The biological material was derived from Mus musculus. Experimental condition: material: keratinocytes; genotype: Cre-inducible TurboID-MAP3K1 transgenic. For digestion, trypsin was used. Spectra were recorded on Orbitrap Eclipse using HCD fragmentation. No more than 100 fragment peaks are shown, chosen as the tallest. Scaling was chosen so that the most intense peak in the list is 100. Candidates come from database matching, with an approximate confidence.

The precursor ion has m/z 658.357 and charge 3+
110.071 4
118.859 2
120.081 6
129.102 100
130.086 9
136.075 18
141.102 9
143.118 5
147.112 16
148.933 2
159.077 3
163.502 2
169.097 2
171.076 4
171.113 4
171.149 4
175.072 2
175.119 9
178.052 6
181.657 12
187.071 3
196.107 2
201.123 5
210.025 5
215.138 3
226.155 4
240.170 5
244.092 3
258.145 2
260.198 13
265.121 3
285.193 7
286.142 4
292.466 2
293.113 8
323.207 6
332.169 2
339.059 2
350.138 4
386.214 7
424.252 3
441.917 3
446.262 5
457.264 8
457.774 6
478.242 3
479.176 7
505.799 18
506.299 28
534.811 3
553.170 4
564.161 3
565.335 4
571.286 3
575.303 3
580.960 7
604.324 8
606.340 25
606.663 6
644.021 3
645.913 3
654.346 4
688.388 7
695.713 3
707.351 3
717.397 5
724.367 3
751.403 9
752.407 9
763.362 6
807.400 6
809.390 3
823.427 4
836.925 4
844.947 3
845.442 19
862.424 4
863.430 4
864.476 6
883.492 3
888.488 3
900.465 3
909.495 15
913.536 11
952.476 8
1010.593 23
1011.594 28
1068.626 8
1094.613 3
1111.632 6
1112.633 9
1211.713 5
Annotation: 129.102: a1, 130.086: y1-17, 136.075: immonium Y, 147.112: y1, 260.198: y2, 285.193: b2, 323.207: int. PPK, 424.252: int. TPPK, 446.262: y4, 457.264: y8^2, 479.176: int. GEYE, 505.799: y9^2, 565.335: int. PPKLE, 575.303: y5, 654.346: int. PKLEGE, 688.388: y6, 763.362: b6, 844.947: y15^2, 862.424: b7, 863.430: b7 13C, 900.465: y16-17^2, 913.536: y8, 1010.593: y9, 1011.594: y9 13C, 1094.613: y10-17, 1111.632: y10
Likeliest peptide: (+57.02)-VKGEYEVTPPKLEGELK (uncertain); alternatively VK(+57.02)GEYEVTPPKLEGELK (outside chance)
Precursor neutral mass: 1972.049 Da